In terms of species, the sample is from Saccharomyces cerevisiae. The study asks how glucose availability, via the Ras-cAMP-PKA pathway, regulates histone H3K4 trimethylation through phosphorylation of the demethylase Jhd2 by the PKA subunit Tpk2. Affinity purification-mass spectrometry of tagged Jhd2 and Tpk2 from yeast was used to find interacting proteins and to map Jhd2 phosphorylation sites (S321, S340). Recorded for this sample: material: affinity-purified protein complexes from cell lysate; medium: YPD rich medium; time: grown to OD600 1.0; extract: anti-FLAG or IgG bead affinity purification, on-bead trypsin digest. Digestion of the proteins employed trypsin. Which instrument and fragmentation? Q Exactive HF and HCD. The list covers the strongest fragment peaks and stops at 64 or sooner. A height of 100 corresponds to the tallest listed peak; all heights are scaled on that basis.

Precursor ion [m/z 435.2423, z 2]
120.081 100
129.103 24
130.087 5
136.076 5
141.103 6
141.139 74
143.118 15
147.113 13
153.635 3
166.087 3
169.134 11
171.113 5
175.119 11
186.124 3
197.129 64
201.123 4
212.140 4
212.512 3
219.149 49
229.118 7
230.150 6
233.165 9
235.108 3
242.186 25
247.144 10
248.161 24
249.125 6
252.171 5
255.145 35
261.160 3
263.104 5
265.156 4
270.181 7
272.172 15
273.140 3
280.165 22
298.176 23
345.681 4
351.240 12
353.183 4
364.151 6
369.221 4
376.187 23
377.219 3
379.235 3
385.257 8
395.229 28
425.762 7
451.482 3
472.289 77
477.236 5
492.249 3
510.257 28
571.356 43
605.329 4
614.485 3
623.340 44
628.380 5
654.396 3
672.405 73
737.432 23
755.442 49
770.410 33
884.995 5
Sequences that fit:
- VFIDFTK	confident
Modifications: none
Molecular formula: C43H64N8O11
Monoisotopic mass: 868.4695 Da
Matched intensity: 37%
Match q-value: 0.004
Precursor neutral mass: 868.470 Da
Stretches of unproven order: none
Fragment ions:
mz,ion
120.081,immonium F
129.103,y1-H2O
130.087,y1-NH3
147.113,y1
219.149,a2
230.150,y2-H2O
247.144,b2
248.161,y2
364.151,int DFT
376.187,int FID
377.219,y3-H2O
395.229,y3
477.236,int IDFT
492.249,y4-H2O
510.257,y4
605.329,y5-H2O
623.340,y5
770.410,y6